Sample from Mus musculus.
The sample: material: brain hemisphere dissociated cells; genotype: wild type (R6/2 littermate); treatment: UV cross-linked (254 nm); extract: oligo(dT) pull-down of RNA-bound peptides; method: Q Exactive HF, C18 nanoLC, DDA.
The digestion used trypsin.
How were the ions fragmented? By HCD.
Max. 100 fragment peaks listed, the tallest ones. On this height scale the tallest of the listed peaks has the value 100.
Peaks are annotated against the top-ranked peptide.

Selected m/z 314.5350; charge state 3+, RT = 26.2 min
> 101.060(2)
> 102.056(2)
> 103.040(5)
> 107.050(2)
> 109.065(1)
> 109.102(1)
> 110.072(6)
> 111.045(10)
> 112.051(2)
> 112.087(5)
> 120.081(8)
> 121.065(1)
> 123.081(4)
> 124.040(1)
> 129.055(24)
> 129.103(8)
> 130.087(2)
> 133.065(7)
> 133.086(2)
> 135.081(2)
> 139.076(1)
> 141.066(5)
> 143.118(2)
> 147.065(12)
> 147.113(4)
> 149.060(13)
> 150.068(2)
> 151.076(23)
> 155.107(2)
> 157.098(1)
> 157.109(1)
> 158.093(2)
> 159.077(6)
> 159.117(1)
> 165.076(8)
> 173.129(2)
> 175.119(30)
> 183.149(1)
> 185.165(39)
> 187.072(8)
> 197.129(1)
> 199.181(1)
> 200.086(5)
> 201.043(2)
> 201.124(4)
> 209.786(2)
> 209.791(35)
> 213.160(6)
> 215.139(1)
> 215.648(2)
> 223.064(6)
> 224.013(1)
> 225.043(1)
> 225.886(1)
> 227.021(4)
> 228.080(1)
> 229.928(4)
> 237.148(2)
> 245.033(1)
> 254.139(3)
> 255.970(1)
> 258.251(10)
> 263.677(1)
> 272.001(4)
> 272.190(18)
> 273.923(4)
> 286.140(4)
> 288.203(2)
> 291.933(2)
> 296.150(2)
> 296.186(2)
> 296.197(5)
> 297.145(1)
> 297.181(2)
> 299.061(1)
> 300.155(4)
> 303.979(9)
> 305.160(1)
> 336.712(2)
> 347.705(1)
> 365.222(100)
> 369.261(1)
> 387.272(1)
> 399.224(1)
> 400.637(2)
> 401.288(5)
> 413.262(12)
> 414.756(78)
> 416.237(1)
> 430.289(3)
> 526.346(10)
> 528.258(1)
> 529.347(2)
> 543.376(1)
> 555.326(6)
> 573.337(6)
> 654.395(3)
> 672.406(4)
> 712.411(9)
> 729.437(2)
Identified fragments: 175.119: y1; 430.289: y3; 215.648: y3++; 543.376: y4; 272.190: y4++; 336.712: y5++; 729.437: y6; 365.222: y6++; 414.756: y7++; 213.160: b2; 399.224: b4; 157.109: y1-H2O; 158.093: y1-NH3; 413.262: y3-NH3; 526.346: y4-NH3; 263.677: y4-NH3++; 712.411: y6-NH3; 185.165: a2; 129.103: VG-CO internal; 157.098: VG internal; 159.077: GE-CO internal; 187.072: GE internal; 286.140: VGE internal; 300.155: GEI internal; 369.261: IVR internal; 102.056: imm(E); 112.087: imm(R-NH3)
Interpretation: LVGEIVRR
Confidence: very strong
Other contenders: none close
Modified residues: none | Elemental formula: C41H76N14O11 | Calculated mass: 940.5818 Da | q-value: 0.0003